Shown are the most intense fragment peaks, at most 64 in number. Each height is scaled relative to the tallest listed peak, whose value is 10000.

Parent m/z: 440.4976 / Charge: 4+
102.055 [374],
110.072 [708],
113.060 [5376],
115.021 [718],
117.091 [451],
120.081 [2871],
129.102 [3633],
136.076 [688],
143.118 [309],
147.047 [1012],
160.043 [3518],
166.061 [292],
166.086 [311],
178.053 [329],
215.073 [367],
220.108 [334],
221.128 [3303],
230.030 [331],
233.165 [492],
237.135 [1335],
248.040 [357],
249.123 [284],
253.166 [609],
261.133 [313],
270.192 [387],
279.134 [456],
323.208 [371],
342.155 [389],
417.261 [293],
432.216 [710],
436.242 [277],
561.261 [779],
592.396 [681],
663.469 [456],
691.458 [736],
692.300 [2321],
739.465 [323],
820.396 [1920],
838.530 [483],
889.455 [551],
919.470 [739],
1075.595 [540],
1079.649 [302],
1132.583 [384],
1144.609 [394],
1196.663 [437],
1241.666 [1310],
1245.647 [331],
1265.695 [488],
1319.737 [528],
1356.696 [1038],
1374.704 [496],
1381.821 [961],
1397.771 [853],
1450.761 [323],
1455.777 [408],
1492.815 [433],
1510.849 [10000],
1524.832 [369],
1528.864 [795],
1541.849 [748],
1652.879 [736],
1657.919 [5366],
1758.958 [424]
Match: TFLRPPKVKMEQRE (0.99)
PTMs: none | Monoisotopic mass: 1757.9611 Da | Mass error: +0.1 ppm | Intensity explained: 49% | Order not fixed by the main ion series: P6-K7, Q12-E14
Explained peaks: {"y3": 432.216, "y4": 561.261, "y5": 692.300, "y6": 820.396, "y7": 919.470, "y9": 1144.609, "y10": 1241.666, "y11": 1397.771, "y12": 1510.849, "y13": 1657.919, "b2": 249.123, "a2": 221.128, "p-NH3⁴⁺": 436.242, "p": 1758.958, "LR internal": 270.192, "PPK internal": 323.208, "FLR internal": 417.261, "immonium E": 102.055, "immonium F": 120.081}

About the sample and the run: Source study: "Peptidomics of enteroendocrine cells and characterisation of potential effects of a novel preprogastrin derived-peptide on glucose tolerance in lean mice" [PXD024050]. Sample: Mus musculus. Digestion protocol: none (no protease). Data were collected on Q Exactive.